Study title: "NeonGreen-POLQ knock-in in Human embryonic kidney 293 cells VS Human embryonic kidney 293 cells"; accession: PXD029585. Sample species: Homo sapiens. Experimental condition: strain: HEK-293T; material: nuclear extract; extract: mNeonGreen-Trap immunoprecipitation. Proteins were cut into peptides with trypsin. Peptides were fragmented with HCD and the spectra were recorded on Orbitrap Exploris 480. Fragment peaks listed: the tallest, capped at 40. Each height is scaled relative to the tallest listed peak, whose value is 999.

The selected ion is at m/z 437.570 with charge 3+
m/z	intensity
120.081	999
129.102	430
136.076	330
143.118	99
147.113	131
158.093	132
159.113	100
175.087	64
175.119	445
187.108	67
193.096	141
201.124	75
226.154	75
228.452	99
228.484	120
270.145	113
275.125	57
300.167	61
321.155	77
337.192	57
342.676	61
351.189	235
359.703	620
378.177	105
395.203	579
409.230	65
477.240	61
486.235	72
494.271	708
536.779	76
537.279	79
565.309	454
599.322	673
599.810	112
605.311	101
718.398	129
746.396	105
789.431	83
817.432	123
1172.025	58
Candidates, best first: {"LTRNNFAVGYR": "very strong, 99%"}
PTMs: none
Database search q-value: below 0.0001
Protein's organism: Homo sapiens
Neutral mass: 1309.688 Da
Fragment ions:
120.081	999	imm(F)
129.102	430	unknown
136.076	330	imm(Y)
143.118	99	unknown
147.113	131	unknown
158.093	132	y1-NH3
159.113	100	unknown
175.087	64	unknown
175.119	445	y1
187.108	67	unknown
193.096	141	unknown
201.124	75	unknown
226.154	75	unknown
228.452	99	unknown
228.484	120	unknown
270.145	113	unknown
275.125	57	unknown
300.167	61	b5(2+)
321.155	77	y2-NH3
337.192	57	unknown
342.676	61	unknown
351.189	235	unknown
359.703	620	unknown
378.177	105	y3-NH3
395.203	579	y3
409.230	65	unknown
477.240	61	y4-NH3
486.235	72	unknown
494.271	708	y4
536.779	76	unknown
537.279	79	unknown
565.309	454	y5
599.322	673	b5
599.810	112	unknown
605.311	101	unknown
718.398	129	a6
746.396	105	b6
789.431	83	a7
817.432	123	b7
1172.025	58	unknown